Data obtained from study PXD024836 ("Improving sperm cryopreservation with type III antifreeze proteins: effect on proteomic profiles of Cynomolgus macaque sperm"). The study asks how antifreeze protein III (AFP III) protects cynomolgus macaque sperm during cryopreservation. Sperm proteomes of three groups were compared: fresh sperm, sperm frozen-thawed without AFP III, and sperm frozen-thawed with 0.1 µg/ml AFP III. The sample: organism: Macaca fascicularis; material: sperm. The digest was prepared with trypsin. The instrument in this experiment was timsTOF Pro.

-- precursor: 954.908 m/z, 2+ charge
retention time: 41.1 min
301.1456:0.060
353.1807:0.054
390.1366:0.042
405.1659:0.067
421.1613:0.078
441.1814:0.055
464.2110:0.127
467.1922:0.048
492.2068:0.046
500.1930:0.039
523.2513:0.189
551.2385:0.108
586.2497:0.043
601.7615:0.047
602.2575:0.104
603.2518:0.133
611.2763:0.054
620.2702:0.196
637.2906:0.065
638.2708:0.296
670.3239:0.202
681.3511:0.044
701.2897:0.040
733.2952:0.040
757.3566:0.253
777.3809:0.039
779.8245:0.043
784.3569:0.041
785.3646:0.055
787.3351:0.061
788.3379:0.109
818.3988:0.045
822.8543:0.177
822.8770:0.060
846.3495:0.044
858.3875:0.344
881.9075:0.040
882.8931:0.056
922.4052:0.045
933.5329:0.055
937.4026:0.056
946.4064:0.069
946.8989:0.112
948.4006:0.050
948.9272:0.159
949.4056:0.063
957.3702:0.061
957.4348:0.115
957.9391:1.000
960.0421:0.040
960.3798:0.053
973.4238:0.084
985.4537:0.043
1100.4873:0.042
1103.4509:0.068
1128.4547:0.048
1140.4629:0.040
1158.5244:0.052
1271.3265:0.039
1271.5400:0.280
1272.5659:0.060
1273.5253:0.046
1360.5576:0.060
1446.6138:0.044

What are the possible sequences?
YTAQSSPAMGMFNTSMGK
Match confidence: near certain
Other candidates: none

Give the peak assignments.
[(301.15, "internal TAQ"), (464.21, "b4"), (523.25, "y5"), (551.24, "b5"), (620.27, "b6-H2O"), (637.29, "y6"), (638.27, "b6"), (784.36, "y7"), (787.34, "y15^2+"), (788.34, "b8-H2O"), (822.85, "y16^2+"), (937.40, "b9"), (946.41, "parent-NH3^2+"), (1103.45, "y10"), (1271.54, "y12")]

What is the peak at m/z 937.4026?
The peak at m/z 937.4026 belongs to b9, i.e. the first 9 residues (YTAQSSPAM), charge 1+.